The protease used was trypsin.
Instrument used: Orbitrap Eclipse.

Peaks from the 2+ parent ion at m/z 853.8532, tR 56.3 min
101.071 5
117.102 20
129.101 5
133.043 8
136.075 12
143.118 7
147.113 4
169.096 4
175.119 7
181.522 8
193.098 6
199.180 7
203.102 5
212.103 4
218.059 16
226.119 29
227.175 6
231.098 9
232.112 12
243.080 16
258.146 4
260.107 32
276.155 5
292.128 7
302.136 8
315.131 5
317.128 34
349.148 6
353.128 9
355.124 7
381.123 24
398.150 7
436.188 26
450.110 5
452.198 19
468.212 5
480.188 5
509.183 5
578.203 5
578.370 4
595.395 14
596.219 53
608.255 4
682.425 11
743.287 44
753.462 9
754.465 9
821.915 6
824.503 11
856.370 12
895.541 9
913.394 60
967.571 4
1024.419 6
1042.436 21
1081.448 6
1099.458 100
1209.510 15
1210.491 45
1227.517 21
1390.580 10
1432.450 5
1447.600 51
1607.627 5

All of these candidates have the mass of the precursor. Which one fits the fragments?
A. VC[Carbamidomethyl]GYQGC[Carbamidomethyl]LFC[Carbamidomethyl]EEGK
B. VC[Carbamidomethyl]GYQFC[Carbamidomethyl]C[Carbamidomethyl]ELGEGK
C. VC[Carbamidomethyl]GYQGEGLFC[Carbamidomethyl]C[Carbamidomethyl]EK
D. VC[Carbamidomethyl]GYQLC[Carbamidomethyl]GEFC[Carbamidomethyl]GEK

C
Matched b and y ions: 11 for A, 10 for B, 17 for C and 11 for D.

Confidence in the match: very high, 99%
Peak labels: 101.071 [immonium Q], 129.101 [y1-H2O], 133.043 [immonium C(cam)], 136.075 [immonium Y], 147.113 [y1], 218.059 [int(C[Carbamidomethyl]G)], 232.112 [a2], 258.146 [y2-H2O], 260.107 [b2], 276.155 [y2], 292.128 [int(YQ)], 315.131 [int(QGE)], 317.128 [b3], 381.123 [int(C[Carbamidomethyl]GY)], 436.188 [y3], 450.110 [int(C[Carbamidomethyl]C[Carbamidomethyl]E)], 452.198 [a4], 480.188 [b4], 509.183 [int(C[Carbamidomethyl]GYQ)], 578.203 [y4-H2O], 596.219 [y4], 608.255 [b5], 743.287 [y5], 856.370 [y6], 913.394 [y7], 1024.419 [y8-H2O], 1042.436 [y8], 1081.448 [y9-H2O], 1099.458 [y9], 1209.510 [y10-H2O], 1210.491 [y10-NH3], 1227.517 [y10], 1390.580 [y11], 1447.600 [y12], 1607.627 [y13]